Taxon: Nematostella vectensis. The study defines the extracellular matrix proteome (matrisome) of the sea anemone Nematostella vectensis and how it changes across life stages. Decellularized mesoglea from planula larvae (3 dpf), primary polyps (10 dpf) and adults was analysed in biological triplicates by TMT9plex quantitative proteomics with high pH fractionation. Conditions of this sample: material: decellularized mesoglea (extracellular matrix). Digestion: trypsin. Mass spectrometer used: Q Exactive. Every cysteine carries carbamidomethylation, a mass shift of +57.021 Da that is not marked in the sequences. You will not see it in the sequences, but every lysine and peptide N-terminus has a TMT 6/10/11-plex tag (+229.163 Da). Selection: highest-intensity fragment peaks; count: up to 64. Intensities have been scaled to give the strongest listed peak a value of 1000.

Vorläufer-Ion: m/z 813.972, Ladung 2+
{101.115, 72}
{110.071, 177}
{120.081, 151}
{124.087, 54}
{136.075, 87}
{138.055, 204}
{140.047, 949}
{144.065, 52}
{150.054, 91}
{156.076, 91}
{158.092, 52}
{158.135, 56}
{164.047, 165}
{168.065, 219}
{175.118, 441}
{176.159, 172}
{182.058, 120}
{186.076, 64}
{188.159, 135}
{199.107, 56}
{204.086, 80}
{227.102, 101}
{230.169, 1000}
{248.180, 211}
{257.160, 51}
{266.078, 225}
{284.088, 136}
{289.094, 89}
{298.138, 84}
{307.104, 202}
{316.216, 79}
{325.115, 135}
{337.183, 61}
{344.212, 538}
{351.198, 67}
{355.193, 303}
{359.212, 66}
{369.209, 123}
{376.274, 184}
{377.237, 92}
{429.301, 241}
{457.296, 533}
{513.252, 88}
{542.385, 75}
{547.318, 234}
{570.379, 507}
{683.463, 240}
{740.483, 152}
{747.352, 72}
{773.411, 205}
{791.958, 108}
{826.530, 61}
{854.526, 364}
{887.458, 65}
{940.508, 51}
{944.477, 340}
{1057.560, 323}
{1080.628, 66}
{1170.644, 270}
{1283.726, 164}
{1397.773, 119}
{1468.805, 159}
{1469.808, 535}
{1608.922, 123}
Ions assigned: y1 175.118; y5 547.318; y7 773.411; y8 887.458; y9 944.477; y10 1057.560; y11 1170.644; y12 1283.726; b1 344.212; b2 457.296; b3 570.379; b4 683.463; b5 740.483; b6 854.526; b8 1080.628; y1-NH3 158.092; y2-NH3 257.160; a1 316.216; a2 429.301; a3 542.385; a6 826.530; PE-CO internal 199.107; PE internal 227.102; PEA internal 298.138; tag ion 230.169
Match: NLLLGNPEATTVR - 0.99
Modifications: only the fixed ones
Calculated mass: 1625.9304 Da
Matched intensity: 51%
Protein: F5/8 type C domain-containing protein (NEMVEDRAFT_v1g122293, A7SL58)
Organism: Nematostella vectensis
Observed mass: 1625.929 Da